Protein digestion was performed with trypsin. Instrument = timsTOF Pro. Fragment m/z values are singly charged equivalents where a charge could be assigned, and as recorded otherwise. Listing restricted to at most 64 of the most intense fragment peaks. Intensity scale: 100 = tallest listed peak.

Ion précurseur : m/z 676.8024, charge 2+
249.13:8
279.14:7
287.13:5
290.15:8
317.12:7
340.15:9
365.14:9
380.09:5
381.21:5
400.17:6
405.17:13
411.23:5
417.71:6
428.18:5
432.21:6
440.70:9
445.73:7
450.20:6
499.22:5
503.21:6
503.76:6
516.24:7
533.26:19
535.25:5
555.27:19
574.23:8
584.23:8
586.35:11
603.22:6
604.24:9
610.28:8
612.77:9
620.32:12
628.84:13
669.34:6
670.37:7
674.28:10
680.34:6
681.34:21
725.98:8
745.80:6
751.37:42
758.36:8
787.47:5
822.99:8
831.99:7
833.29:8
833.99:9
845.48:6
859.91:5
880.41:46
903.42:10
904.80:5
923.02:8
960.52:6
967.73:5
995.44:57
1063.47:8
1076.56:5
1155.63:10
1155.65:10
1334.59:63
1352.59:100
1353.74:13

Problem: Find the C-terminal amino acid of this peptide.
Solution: Arginine, symbol R.

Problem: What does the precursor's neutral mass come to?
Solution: 1351.590 Da, from (m/z − 1.00728) × 2.

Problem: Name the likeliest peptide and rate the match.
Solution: {"EDLDEAFKDDR": "confident"}

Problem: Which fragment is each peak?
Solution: p (1352.59) | y8 (995.44) | y7 (880.41) | y6 (751.37) | y4 (533.26) | y3 (405.17) | b3-18 (340.15) | y7^2 (440.70) | b9 (1063.47) | y2 (290.15) | b5-18 (584.23) | y4-17 (516.24) | y5 (680.34)